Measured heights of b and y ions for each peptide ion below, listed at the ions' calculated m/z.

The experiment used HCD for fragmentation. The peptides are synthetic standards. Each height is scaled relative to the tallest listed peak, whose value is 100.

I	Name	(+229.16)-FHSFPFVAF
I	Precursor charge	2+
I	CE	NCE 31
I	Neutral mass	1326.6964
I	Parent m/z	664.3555
peak_mz Abund annotation
166.09 10.0 y1
237.12 10.0 y2
374.70 51.0 b4²⁺
377.24 4.0 b1
423.23 29.0 b5²⁺
483.26 20.0 y4
496.76 76.0 b6²⁺
514.30 8.0 b2
546.30 30.0 b7²⁺
580.31 6.0 y5
581.82 5.0 b8²⁺
601.33 23.0 b3
748.40 100.0 b4
845.45 3.0 b5
992.52 24.0 b6
1091.59 10.0 b7
//

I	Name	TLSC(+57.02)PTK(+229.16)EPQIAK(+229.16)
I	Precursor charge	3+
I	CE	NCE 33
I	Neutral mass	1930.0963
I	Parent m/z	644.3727
peak_mz Abund annotation
215.14 42.0 b2
302.17 5.0 b3
376.28 35.0 y1
393.26 15.0 y5²⁺
447.31 62.0 y2
560.40 48.0 y3
636.41 11.0 y7²⁺
686.93 14.0 y8²⁺
735.46 100.0 y9²⁺
785.51 72.0 y5
815.47 17.0 y10²⁺
858.99 38.0 y11²⁺
914.55 5.0 y6
1146.60 17.0 b8
//

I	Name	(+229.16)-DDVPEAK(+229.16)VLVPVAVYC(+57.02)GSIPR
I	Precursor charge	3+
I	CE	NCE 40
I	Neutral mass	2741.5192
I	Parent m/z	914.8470
peak_mz Abund annotation
175.12 17.0 y1
272.17 16.0 y2
345.20 20.0 b1
385.26 4.0 y3
460.22 100.0 b2
472.29 3.0 y4
529.31 5.0 y5
559.29 37.0 b3
607.35 50.0 b7²⁺
656.88 49.0 b8²⁺
689.34 6.0 y6
713.42 53.0 b9²⁺
762.96 33.0 b10²⁺
785.39 14.0 b5
811.48 3.0 b11²⁺
852.40 10.0 y7
856.42 10.0 b6
861.02 5.0 b12²⁺
896.53 7.0 b13²⁺
946.07 2.0 b14²⁺
951.47 8.0 y8
979.58 4.0 y16²⁺
1022.51 13.0 y9
1092.62 8.0 y18²⁺
1121.58 8.0 y10
1142.16 2.0 y19²⁺
1213.68 4.0 b7
1218.63 96.0 y11
1312.75 3.0 b8
1317.70 18.0 y12
1425.84 2.0 b9
1430.78 18.0 y13
1524.90 2.0 b10
1529.85 8.0 y14
//

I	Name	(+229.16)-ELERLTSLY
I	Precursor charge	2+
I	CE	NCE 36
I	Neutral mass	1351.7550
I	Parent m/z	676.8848
peak_mz Abund annotation
182.08 50.0 y1
295.17 37.9 y2
359.21 68.9 b1
379.22 82.8 b4²⁺
435.77 6.9 b5²⁺
472.30 82.8 b2
486.29 31.0 b6²⁺
529.81 89.6 b7²⁺
586.35 81.1 b8²⁺
601.34 100.0 b3
752.43 62.1 y6
757.44 10.3 b4
881.47 24.1 y7
971.57 12.1 b6
994.56 94.8 y8
1058.60 15.5 b7
//

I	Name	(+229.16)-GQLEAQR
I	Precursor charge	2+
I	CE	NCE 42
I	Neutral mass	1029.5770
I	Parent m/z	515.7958
peak_mz Abund annotation
175.12 99.0 y1
287.19 14.0 b1
303.18 8.0 y2
374.21 53.0 y3
415.25 70.0 b2
503.26 11.0 y4
528.33 56.0 b3
616.34 11.0 y5
657.38 100.0 b4
728.41 39.0 b5
744.40 7.0 y6
//

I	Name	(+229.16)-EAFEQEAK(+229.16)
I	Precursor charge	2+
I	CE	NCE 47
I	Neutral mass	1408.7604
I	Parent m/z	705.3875
peak_mz Abund annotation
359.21 100.0 b1
376.28 40.0 y1
430.25 69.0 b2
447.31 34.0 y2
576.36 13.0 y3
577.32 35.0 b3
704.41 6.0 y4
706.36 28.0 b4
833.46 5.0 y5
834.42 16.0 b5
963.46 8.0 b6
//

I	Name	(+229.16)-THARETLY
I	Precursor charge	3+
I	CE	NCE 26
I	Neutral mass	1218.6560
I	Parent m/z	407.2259
peak_mz Abund annotation
182.08 73.0 y1
234.64 4.0 b2²⁺
295.17 3.0 y2
331.22 1.0 b1
348.21 4.0 b4²⁺
412.73 7.0 b5²⁺
463.26 100.0 b6²⁺
468.28 1.0 b2
519.80 87.0 b7²⁺
752.39 2.0 y6
925.51 1.0 b6
//

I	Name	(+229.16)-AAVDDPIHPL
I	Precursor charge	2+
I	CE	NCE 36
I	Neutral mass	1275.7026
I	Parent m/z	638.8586
peak_mz Abund annotation
229.15 59.0 y2
301.21 7.0 b1
366.21 14.0 y3
372.24 10.0 b2
471.31 10.0 b3
524.78 9.0 b8²⁺
576.35 6.0 y5
586.34 28.0 b4
701.37 100.0 b5
798.42 25.0 b6
911.50 61.0 b7
1048.56 4.0 b8
//

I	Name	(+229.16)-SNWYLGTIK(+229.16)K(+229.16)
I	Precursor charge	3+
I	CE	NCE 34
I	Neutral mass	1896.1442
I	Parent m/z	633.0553
peak_mz Abund annotation
317.20 47.0 b1
367.27 11.0 y2²⁺
376.28 84.0 y1
423.81 22.0 y3²⁺
431.25 76.0 b2
474.34 19.0 y4²⁺
502.85 56.0 y5²⁺
559.39 50.0 y6²⁺
617.32 96.0 b3
640.92 45.0 y7²⁺
733.53 43.0 y2
733.96 29.0 y8²⁺
761.45 31.0 b9²⁺
780.39 100.0 b4
790.98 24.0 y9²⁺
846.62 21.0 y3
893.47 44.0 b5
947.67 14.0 y4
950.49 28.0 b6
1004.69 82.0 y5
1051.54 26.0 b7
1117.77 44.0 y6
1164.63 13.0 b8
1280.83 21.0 y7
1466.91 4.0 y8
//

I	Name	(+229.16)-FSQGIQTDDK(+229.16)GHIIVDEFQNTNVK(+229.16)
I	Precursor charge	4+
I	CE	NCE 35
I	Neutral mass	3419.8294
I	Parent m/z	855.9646
peak_mz Abund annotation
376.28 100.0 y1
377.24 6.5 b1
464.27 3.2 b2
475.34 38.7 y2
589.39 35.5 y3
591.65 90.3 b12³⁺
592.33 35.5 b3
629.34 38.7 b13³⁺
649.35 51.6 b4
667.04 25.8 b14³⁺
690.43 35.5 y4
700.06 9.7 b15³⁺
738.40 35.5 b16³⁺
762.43 32.3 b5
781.42 19.4 b17³⁺
789.93 25.8 b10²⁺
804.48 35.5 y5
818.44 67.7 b11²⁺
830.44 6.5 b18³⁺
886.97 54.8 b12²⁺
890.49 16.1 b6
932.54 12.9 y6
943.51 25.8 b13²⁺
1000.05 19.4 b14²⁺
1079.60 6.5 y7
1106.57 16.1 b8
1107.10 19.4 b16²⁺
1171.62 9.7 b17²⁺
1221.59 19.4 b9
1323.67 9.7 y9
//

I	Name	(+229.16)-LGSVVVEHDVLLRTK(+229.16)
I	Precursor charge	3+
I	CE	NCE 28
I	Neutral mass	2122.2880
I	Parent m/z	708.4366
peak_mz Abund annotation
343.25 14.9 b1
376.28 14.9 y1
400.28 4.3 b2
430.30 4.3 y5²⁺
477.32 8.5 y2
479.83 100.0 y6²⁺
487.31 6.4 b3
525.81 4.3 b8²⁺
537.35 4.3 y7²⁺
583.32 21.3 b9²⁺
586.38 8.5 b4
605.88 38.3 y8²⁺
632.86 10.6 b10²⁺
670.40 6.4 y9²⁺
685.44 10.6 b5
689.40 19.2 b11²⁺
719.93 8.5 y10²⁺
745.94 2.1 b12²⁺
769.47 10.6 y11²⁺
784.51 8.5 b6
819.00 4.3 y12²⁺
823.99 4.3 b13²⁺
862.52 4.3 y13²⁺
874.52 2.1 b14²⁺
891.03 29.8 y14²⁺
913.56 12.8 b7
958.66 2.1 y6
1073.69 2.1 y7
1165.64 12.8 b9
//